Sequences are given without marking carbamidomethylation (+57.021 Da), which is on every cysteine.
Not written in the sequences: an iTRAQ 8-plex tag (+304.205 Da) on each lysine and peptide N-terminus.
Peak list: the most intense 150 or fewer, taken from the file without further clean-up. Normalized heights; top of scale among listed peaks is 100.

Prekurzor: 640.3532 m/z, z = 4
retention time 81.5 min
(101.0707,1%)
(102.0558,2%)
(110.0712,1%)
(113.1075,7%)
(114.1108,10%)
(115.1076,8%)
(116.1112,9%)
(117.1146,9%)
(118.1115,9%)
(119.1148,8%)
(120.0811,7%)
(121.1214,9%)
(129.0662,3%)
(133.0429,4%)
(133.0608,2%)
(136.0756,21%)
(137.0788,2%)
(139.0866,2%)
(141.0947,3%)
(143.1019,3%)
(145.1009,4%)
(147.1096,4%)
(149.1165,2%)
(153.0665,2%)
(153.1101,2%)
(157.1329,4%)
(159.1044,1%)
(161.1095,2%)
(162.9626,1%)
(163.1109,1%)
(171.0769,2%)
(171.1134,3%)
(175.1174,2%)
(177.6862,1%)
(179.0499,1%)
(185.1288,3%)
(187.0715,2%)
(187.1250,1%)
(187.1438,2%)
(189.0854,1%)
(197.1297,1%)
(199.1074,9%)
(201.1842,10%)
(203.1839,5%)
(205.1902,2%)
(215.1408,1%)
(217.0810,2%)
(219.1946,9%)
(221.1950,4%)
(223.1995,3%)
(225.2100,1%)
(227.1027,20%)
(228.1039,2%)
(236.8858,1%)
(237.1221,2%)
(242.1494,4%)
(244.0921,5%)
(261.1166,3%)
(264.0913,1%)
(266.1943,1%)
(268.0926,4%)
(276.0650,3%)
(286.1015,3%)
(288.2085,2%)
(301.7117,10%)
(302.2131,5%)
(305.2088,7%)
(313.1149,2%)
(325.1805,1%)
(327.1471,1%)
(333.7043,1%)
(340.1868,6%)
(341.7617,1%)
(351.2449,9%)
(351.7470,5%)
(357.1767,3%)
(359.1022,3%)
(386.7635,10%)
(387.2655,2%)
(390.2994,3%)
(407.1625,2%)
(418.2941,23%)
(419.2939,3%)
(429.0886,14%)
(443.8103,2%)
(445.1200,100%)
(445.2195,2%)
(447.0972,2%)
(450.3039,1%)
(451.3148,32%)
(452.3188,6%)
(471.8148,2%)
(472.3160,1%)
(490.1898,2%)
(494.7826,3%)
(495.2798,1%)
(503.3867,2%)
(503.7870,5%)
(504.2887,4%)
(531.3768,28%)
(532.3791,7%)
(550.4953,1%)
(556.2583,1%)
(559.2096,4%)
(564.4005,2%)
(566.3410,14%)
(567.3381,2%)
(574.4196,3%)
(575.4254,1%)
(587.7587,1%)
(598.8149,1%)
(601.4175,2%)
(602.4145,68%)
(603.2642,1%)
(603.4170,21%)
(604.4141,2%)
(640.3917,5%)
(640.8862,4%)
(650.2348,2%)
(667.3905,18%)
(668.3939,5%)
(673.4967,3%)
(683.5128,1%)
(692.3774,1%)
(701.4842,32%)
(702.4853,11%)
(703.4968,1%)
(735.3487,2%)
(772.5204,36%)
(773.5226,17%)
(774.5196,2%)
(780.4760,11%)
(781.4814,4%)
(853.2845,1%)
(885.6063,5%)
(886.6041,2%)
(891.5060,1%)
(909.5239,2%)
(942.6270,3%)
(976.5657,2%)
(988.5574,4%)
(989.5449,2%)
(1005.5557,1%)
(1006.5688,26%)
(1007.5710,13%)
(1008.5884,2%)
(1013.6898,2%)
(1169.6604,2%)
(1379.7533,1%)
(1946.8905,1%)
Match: LLAVAIGADCTYPELTDK, 0.99
PTMs: only the fixed ones; Explained intensity: 66%; Protein match: DIS3 homolog, exosome endoribonuclease and 3'-5' exoribonuclease (Dis3, F7EPZ4); Measured neutral mass: 2557.384 Da; Stretches of unproven order: A8-Y12
Assigned peaks:
101.0707	internal GA-CO
102.0558	imm E
113.1075	reporter
114.1108	reporter
115.1076	reporter
116.1112	reporter
117.1146	reporter
118.1115	reporter
119.1148	reporter
121.1214	reporter
129.0662	internal GA
133.0429	imm C(cam)
136.0756	imm Y
137.0788	imm Y isotope
157.1329	internal LA-CO
171.1134	internal AV
185.1288	internal LA
187.0715	internal AD
187.1438	internal LT-CO
189.0854	internal TD-CO
197.1297	internal LT-H2O
199.1074	internal PE-CO
215.1408	internal LT
217.0810	internal TD
227.1027	internal PE
228.1039	internal PE isotope
242.1494	internal AVA
244.0921	internal GAD
276.0650	internal DC
305.2088	whole tag
340.1868	internal PEL
357.1767	internal IGAD
390.2994	a1+
418.2941	b1+
419.2939	b1+ isotope
451.3148	y1+
452.3188	y1+ isotope
494.7826	y6-H2O++
495.2798	y6-H2O++ isotope
503.3867	a2+
503.7870	y6++
504.2887	y6++ isotope
531.3768	b2+
532.3791	b2+ isotope
556.2583	internal PELTD
566.3410	y2+
567.3381	y2+ isotope
574.4196	a3+
575.4254	a3+ isotope
602.4145	b3+
603.4170	b3+ isotope
604.4141	b3+ 2nd isotope
667.3905	y3+
668.3939	y3+ isotope
673.4967	a4+
701.4842	b4+
702.4853	b4+ isotope
703.4968	b4+ 2nd isotope
772.5204	b5+
773.5226	b5+ isotope
774.5196	b5+ 2nd isotope
780.4760	y4+
781.4814	y4+ isotope
885.6063	b6+
886.6041	b6+ isotope
891.5060	y5-H2O+
909.5239	y5+
942.6270	b7+
988.5574	y6-H2O+
989.5449	y6-NH3+
1006.5688	y6+
1007.5710	y6+ isotope
1008.5884	y6+ 2nd isotope

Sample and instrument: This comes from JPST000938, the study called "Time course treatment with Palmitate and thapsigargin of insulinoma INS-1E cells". Sample organism: Rattus rattus. Sample details: material: INS-1E insulinoma cells; strain: INS-1E. Proteins were subjected to digestion with trypsin. The peptide ions were fragmented by HCD; the mass spectrometer was LTQ Orbitrap Velos.